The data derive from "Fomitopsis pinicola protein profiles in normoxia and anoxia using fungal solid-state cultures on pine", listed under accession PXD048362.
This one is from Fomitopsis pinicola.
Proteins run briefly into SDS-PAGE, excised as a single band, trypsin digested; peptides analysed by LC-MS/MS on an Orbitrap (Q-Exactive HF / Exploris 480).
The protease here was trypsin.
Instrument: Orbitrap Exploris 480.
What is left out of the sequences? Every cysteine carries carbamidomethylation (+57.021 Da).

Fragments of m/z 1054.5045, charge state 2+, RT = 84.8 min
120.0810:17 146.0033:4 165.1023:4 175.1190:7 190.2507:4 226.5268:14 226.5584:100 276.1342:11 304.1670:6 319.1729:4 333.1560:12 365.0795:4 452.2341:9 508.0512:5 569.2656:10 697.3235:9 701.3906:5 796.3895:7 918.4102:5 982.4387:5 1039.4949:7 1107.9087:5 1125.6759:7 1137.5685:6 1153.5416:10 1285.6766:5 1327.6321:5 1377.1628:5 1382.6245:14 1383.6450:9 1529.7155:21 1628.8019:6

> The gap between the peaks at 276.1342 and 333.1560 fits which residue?
Difference 57.0218, in line with glycine (G) (residue mass 57.0215).

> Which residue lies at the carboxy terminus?
That is arginine (R).

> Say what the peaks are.
175.1190 (y1) | 319.1729 (y3) | 569.2656 (y5) | 697.3235 (y6) | 796.3895 (y7) | 1039.4949 (y9) | 1153.5416 (y10) | 1529.7155 (y13) | 276.1342 (b2) | 333.1560 (b3) | 304.1670 (int(GFV)) | 120.0810 (imm. F)

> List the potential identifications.
FQGFVFTQNGWVQSYGSR
Match probability: 0.99
Competing matches: none in contention

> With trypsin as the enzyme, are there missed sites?
No site was missed.

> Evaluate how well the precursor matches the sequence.
Since the calculated m/z is 1054.5029, the error works out to +1.6 ppm.

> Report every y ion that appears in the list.
y1, y3, y5, y6, y7, y9, y10 and y13.